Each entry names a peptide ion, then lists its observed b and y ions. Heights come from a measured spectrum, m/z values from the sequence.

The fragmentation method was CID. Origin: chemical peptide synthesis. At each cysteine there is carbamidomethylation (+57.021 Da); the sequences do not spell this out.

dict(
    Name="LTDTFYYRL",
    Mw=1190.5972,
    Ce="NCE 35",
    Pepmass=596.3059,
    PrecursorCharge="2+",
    mz=[614.330, 977.473, 530.759, 761.398, 578.282, 451.266, 862.446, 431.214, 215.139, 288.203, 741.345, 1078.520, 330.166, 904.409, 1060.510, 539.764, 489.240, 381.203, 307.668],
    I=[100, 70, 69, 55, 41, 37, 24, 21, 15, 13, 12, 8, 7, 6, 6, 5, 2, 1, 1],
    assignment=["y4", "y7", "b8++", "y5", "b5", "y3", "y6", "b4", "b2", "y2", "b6", "y8", "b3", "b7", "b8", "y8++", "y7++", "y5++", "y4++"]
)

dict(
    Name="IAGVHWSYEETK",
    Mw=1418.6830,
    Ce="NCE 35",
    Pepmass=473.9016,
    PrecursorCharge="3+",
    mz=[185.128, 248.160, 653.807, 756.341, 942.420, 586.772, 669.309, 751.389, 376.198, 589.777, 478.277, 377.203, 506.246, 522.251, 664.357, 239.642, 1043.495, 914.452, 242.150, 147.113, 457.730, 341.218, 1079.479, 378.674, 1172.537, 1178.548, 253.626, 189.105],
    I=[100, 50, 35, 29, 26, 18, 17, 17, 12, 11, 11, 8, 7, 5, 5, 4, 3, 3, 3, 2, 2, 2, 2, 1, 1, 1, 1, 1],
    assignment=["b2", "y2", "y11++", "y6", "y7", "b10++", "y5", "b7", "b7++", "y9++", "b5", "y3", "y4", "b9++", "b6", "b5++", "b9", "b8", "b3", "y1", "b8++", "b4", "y8", "y6++", "b10", "y9", "y4++", "y3++"]
)

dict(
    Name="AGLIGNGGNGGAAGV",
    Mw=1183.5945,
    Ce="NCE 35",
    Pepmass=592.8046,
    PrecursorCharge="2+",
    mz=[583.320, 830.375, 1010.501, 526.298, 939.464, 355.234, 545.268, 242.150, 659.311, 1067.523, 412.255, 431.225, 754.384, 246.145, 773.354, 317.182, 943.459, 811.406, 1056.543, 868.427, 374.203, 175.108, 602.289, 640.341],
    I=[100, 39, 18, 16, 14, 13, 10, 9, 8, 7, 6, 5, 5, 5, 4, 4, 4, 4, 3, 3, 2, 2, 2, 1],
    assignment=["b7", "y11", "b13", "b6", "b12", "b4", "y7", "b3", "y9", "b14", "b5", "y6", "b9", "y3", "y10", "y4", "y12", "b10", "y13", "b11", "y5", "y2", "y8", "b8"]
)

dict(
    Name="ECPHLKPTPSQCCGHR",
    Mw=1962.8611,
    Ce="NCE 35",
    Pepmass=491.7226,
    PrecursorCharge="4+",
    mz=[558.937, 501.206, 600.256, 479.220, 443.205, 400.506, 369.199, 482.239, 425.877, 529.230, 689.261, 664.303, 345.134, 334.473, 597.257, 574.282, 551.571, 551.729, 175.119, 612.280, 312.178, 718.326, 273.111, 290.081, 409.163, 431.716, 383.189, 383.190, 720.845, 368.155, 789.375, 387.133, 817.319, 532.564, 185.103, 895.382, 230.425, 265.119, 319.142, 798.342, 1001.404, 904.351, 288.146, 302.122, 524.192, 765.371, 354.180, 1102.452, 262.600, 862.424, 1199.504],
    I=[100, 26, 26, 25, 24, 20, 13, 11, 8, 7, 7, 6, 5, 4, 4, 4, 3, 3, 3, 3, 3, 3, 2, 2, 2, 2, 2, 2, 2, 1, 1, 1, 1, 1, 1, 1, 1, 1, 1, 1, 1, 1, 1, 1, 1, 1, 1, 1, 1, 1, 1],
    assignment=["y14+++", "y8++", "y10++", "b12+++", "y11+++", "y10+++", "y3", "b8++", "b11+++", "y4", "y5", "y11++", "y5++", "y8+++", "b15+++", "b10++", "b14+++", "y9++", "y1", "y15+++", "y2", "b12++", "y6+++", "b2", "y6++", "b7++", "b6++", "b10+++", "y12++", "y9+++", "y13++", "b3", "y6", "b13+++", "y3++", "b15++", "y5+++", "y4++", "b5++", "b13++", "y8", "y7", "b7+++", "y7+++", "b4", "b6", "b9+++", "y9", "b4++", "b7", "y10"]
)

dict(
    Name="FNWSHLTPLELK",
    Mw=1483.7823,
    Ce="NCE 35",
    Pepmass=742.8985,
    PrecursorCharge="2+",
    mz=[700.424, 599.376, 612.343, 886.421, 1225.600, 1037.599, 950.567, 785.373, 813.508, 669.364, 669.846, 1223.678, 1338.684, 475.787, 672.289, 260.197, 613.304, 262.119, 1096.557, 448.198, 389.239, 519.303, 492.240, 535.230, 502.324, 548.782, 983.473, 1337.721, 393.190, 407.258],
    I=[100, 80, 74, 65, 56, 55, 54, 51, 47, 30, 30, 27, 23, 21, 21, 20, 17, 14, 12, 11, 9, 8, 7, 7, 7, 5, 5, 2, 2, 2],
    assignment=["y6", "y5", "y10++", "b7", "b10", "y9", "y8", "b6", "y7", "y11++", "b11++", "y10", "b11", "y8++", "b5", "y2", "b10++", "b2", "b9", "b3", "y3", "y9++", "b8++", "b4", "y4", "b9++", "b8", "y11", "b6++", "y7++"]
)

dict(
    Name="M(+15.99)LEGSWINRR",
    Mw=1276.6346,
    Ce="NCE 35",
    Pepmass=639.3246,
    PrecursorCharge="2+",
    mz=[444.744, 445.263, 565.807, 1103.530, 390.169, 261.127, 509.265, 372.717, 888.480, 552.269, 416.233, 720.302, 534.223, 331.220, 1017.522, 558.347, 833.386, 447.191, 1130.607, 744.426, 831.458, 947.429],
    I=[100, 100, 9, 6, 5, 4, 4, 3, 2, 2, 2, 1, 1, 1, 1, 1, 1, 1, 1, 1, 1, 1],
    assignment=["y7++", "y3", "y9++", "b9", "b3", "b2", "y8++", "y5++", "y7", "b9++", "y6++", "b6", "b5", "y2", "y8", "y4", "b7", "b4", "y9", "y5", "y6", "b8"]
)

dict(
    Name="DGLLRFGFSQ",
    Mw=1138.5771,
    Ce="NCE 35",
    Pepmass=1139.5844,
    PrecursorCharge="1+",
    mz=[1024.557, 993.515, 555.325, 741.368, 854.452, 967.536, 906.483, 759.415, 585.267, 702.393, 399.224, 438.198, 381.177],
    I=[100, 3, 1, 1, 1, 1, 1, 1, 1, 1, 1, 1, 1],
    assignment=["y9", "b9", "b5", "y6", "y7", "y8", "b8", "b7", "y5", "b6", "b4", "y4", "y3"]
)

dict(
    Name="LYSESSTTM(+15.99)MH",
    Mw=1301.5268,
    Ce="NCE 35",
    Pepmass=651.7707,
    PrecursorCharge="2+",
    mz=[1026.387, 810.312, 723.280, 277.155, 535.200, 939.355, 636.248, 595.229, 513.697, 434.153, 493.229, 364.187, 580.261, 287.117, 768.341, 1016.424, 1147.465, 1189.450, 869.389, 667.293, 362.144, 405.660, 470.181],
    I=[100, 46, 30, 20, 16, 15, 14, 10, 9, 8, 7, 6, 6, 3, 2, 2, 2, 2, 2, 2, 1, 1, 1],
    assignment=["y9", "y7", "y6", "b2", "y4", "y8", "y5", "y10++", "y9++", "y3", "b4", "b3", "b5", "y2", "b7", "b9", "b10", "y10", "b8", "b6", "y6++", "y7++", "y8++"]
)

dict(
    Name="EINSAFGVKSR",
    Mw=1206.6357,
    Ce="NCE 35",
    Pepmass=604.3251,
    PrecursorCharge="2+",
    mz=[693.404, 483.262, 546.336, 965.516, 764.441, 390.246, 851.473, 539.804, 426.240, 262.151, 489.314, 473.753, 382.724, 515.246, 818.404, 347.206, 243.134, 444.209, 357.177, 1078.600, 1033.531, 662.314, 719.336, 946.499, 175.119, 517.269],
    I=[100, 73, 70, 40, 38, 31, 31, 31, 20, 14, 12, 9, 7, 5, 4, 4, 4, 4, 3, 3, 3, 3, 2, 2, 2, 2],
    assignment=["y6", "y9++", "y5", "y9", "y7", "y3", "y8", "y10++", "y8++", "y2", "y4", "b9++", "y7++", "b5", "b8", "y6++", "b2", "b4", "b3", "y10", "b10", "b6", "b7", "b9", "y1", "b10++"]
)

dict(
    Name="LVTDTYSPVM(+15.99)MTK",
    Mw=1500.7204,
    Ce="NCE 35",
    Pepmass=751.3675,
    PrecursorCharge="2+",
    mz=[809.390, 722.358, 972.453, 645.291, 693.345, 1289.575, 1073.501, 530.282, 1188.527, 780.377, 429.234, 537.254, 526.236, 1355.622, 379.201, 1254.574, 976.499, 314.207, 1123.534, 248.160, 486.730, 625.305, 877.430, 405.198, 213.160],
    I=[100, 63, 57, 44, 41, 36, 23, 22, 15, 13, 10, 8, 7, 7, 7, 5, 5, 5, 5, 2, 2, 2, 1, 1, 1],
    assignment=["y7", "y6", "y8", "y11++", "b6", "y11", "y9", "b5", "y10", "b7", "b4", "y9++", "y4", "b12", "y3", "b11", "b9", "b3", "b10", "y2", "y8++", "y5", "b8", "y7++", "b2"]
)

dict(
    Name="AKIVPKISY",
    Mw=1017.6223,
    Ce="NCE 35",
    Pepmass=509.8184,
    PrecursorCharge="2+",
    mz=[607.345, 819.497, 706.413, 412.292, 200.139, 313.223, 750.524, 269.113, 474.300, 837.556, 419.281, 182.081, 637.440, 410.252, 382.197, 375.765, 353.710, 510.292, 255.176, 319.223, 947.592],
    I=[100, 94, 59, 41, 37, 20, 13, 12, 11, 7, 7, 5, 3, 2, 1, 1, 1, 1, 1, 1, 1],
    assignment=["y5", "y7", "y6", "b4", "b2", "b3", "b7", "y2", "y8++", "b8", "b8++", "y1", "b6", "y7++", "y3", "b7++", "y6++", "y4", "b5++", "b6++", "y8"]
)

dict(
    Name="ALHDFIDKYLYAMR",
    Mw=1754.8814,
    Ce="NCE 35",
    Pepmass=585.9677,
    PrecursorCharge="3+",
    mz=[540.260, 786.387, 552.280, 717.858, 653.344, 608.822, 812.394, 816.407, 377.197, 472.755, 940.489, 697.367, 660.344, 322.187, 530.268, 437.214, 408.707, 470.748, 690.353, 306.159, 1103.552, 725.872, 944.502, 791.392, 327.176, 842.929, 185.128, 270.634, 1216.636, 219.111, 1059.529, 175.119, 349.187, 1172.613],
    I=[100, 81, 66, 64, 52, 42, 36, 36, 24, 24, 22, 22, 22, 13, 13, 11, 10, 9, 9, 5, 4, 4, 4, 4, 3, 2, 2, 2, 2, 1, 1, 1, 1, 1],
    assignment=["y4", "y12++", "b9++", "y11++", "y5", "b10++", "b7", "y6", "y3", "y7++", "b8", "b6", "y10++", "b3", "y8++", "b4", "y6++", "b8++", "b11++", "y2", "b9", "b12++", "y7", "b13++", "y5++", "y13++", "b2", "y4++", "b10", "b4++", "y8", "y1", "b6++", "y9"]
)

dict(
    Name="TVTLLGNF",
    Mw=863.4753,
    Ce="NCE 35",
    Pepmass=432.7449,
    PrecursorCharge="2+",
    mz=[528.339, 337.151, 415.255, 450.235, 664.366, 699.404, 166.086, 201.123, 280.129, 585.361, 302.171, 563.319, 763.435],
    I=[100, 96, 67, 39, 33, 31, 21, 14, 11, 10, 10, 7, 1],
    assignment=["b5", "y3", "b4", "y4", "y6", "b7", "y1", "b2", "y2", "b6", "b3", "y5", "y7"]
)

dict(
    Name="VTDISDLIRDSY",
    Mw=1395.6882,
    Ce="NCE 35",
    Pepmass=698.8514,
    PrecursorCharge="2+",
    mz=[540.241, 608.314, 968.468, 653.325, 857.461, 1013.563, 881.436, 744.377, 1196.579, 541.280, 316.150, 1215.622, 429.234, 766.409, 564.798, 1128.589, 631.293, 1081.552, 384.140, 516.266, 649.317, 269.113, 507.285, 201.123, 1297.627, 441.222],
    I=[100, 82, 68, 43, 41, 27, 25, 24, 21, 19, 16, 15, 15, 14, 13, 11, 11, 9, 7, 6, 5, 5, 5, 3, 2, 1],
    assignment=["y4", "b11++", "y8", "y5", "b8", "b9", "y7", "b7", "y10", "y9++", "b3", "b11", "b4", "y6", "b10++", "b10", "b6", "y9", "y3", "b5", "y11++", "y2", "b9++", "b2", "y11", "y7++"]
)